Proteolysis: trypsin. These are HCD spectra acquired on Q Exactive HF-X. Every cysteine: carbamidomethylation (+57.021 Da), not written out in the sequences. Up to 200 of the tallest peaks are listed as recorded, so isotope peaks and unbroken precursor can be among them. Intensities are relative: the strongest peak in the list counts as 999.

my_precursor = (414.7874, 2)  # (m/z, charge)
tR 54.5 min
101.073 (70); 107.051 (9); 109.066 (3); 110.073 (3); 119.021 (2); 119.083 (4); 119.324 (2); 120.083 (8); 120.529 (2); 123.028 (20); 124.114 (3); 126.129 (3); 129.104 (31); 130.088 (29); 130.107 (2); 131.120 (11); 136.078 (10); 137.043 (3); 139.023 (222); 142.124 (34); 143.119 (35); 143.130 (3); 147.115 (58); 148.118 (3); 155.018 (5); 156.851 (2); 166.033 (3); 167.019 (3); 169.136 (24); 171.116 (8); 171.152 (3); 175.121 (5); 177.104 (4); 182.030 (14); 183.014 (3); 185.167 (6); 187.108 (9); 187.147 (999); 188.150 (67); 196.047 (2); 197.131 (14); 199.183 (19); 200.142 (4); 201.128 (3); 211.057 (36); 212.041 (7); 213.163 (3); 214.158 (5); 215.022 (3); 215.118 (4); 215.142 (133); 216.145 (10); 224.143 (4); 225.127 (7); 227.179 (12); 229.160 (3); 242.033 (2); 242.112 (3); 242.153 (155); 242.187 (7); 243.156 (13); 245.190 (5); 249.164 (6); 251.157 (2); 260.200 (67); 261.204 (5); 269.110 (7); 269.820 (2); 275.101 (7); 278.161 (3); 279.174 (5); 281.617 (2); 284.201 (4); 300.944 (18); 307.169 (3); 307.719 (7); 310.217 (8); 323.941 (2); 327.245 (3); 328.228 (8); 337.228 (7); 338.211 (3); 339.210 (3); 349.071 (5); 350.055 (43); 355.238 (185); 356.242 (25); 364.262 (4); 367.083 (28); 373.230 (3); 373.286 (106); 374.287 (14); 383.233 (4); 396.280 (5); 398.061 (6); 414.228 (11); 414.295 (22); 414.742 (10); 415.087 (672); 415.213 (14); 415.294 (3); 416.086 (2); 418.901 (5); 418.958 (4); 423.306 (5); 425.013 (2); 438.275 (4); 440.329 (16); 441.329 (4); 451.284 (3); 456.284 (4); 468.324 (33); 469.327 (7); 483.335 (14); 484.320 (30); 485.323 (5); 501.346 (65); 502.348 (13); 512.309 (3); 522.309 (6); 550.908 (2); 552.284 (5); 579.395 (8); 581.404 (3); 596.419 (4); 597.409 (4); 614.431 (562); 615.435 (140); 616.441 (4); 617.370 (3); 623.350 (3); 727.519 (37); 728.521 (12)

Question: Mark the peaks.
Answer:
y1 +K: 147.115
y2 +L: 260.200
y3 +L: 373.286
y4 +Q: 501.346
y5 +L: 614.431
y5^2: 307.719
y6 +I: 727.519
y6^2: 364.262
b2 +TI: 215.142
b3 +L: 328.228
b4 +Q: 456.284
y1-H2O: 129.104
y1-NH3: 130.088
y2-H2O: 242.187
y4-H2O: 483.335
y4-NH3: 484.320
y5-NH3: 597.409
b2-H2O: 197.131
b3-H2O: 310.217
b4-H2O: 438.275
a2: 187.147
int(IL-CO): 199.183
int(LQ-CO): 214.158
int(IL): 227.179
int(LQ): 242.153
int(ILQ): 355.238
int(ILQL): 468.324
imm Q: 101.073
y1-H2O 13C: 130.107
y1 13C: 148.118
a2 13C: 188.150
b2 13C: 216.145
int(LQ) 13C: 243.156
y2 13C: 261.204
int(ILQ) 13C: 356.242
y3 13C: 374.287
int(ILQL) 13C: 469.327
y4-NH3 13C: 485.323
y4 13C: 502.348
y5 13C: 615.435
y5 13C2: 616.441
y6 13C: 728.521

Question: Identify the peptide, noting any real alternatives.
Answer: TILQLLK
Match probability: 99%